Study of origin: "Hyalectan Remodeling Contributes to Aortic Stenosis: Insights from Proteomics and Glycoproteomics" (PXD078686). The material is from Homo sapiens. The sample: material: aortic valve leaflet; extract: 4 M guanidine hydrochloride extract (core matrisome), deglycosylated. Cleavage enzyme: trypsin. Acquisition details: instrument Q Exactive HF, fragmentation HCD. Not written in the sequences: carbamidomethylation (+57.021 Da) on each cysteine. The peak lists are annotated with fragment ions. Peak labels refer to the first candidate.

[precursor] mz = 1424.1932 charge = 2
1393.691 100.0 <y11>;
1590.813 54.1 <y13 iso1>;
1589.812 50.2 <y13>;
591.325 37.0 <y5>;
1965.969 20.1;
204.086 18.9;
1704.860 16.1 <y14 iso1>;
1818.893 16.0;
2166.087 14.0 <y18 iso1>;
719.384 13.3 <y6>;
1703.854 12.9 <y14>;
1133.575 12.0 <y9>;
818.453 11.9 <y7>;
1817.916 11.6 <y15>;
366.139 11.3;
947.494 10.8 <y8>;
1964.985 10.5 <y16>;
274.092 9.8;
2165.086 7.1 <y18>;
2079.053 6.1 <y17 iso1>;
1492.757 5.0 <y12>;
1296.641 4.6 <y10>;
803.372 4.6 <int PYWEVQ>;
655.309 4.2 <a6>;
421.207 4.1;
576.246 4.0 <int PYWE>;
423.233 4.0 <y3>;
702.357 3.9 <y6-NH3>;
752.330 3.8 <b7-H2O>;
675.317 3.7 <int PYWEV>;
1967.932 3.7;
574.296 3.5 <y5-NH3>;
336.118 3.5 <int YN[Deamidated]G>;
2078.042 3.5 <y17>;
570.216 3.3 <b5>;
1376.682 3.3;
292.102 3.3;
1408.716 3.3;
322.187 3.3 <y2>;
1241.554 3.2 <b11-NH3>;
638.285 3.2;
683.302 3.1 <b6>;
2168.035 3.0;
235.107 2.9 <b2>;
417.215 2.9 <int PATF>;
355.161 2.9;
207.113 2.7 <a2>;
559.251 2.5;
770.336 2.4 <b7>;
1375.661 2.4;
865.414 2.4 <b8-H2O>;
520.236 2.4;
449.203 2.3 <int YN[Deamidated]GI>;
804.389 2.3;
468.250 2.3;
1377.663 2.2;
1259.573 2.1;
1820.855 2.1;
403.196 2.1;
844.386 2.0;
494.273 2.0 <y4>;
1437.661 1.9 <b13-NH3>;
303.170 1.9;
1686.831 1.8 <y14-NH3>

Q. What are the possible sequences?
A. AYYN[Deamidated]GISLFNNPVPYWEVQPATFR [0.95]

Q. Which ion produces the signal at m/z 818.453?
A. Assignment for m/z 818.453: y7, i.e. the last 7 residues (VQPATFR), charge 1+.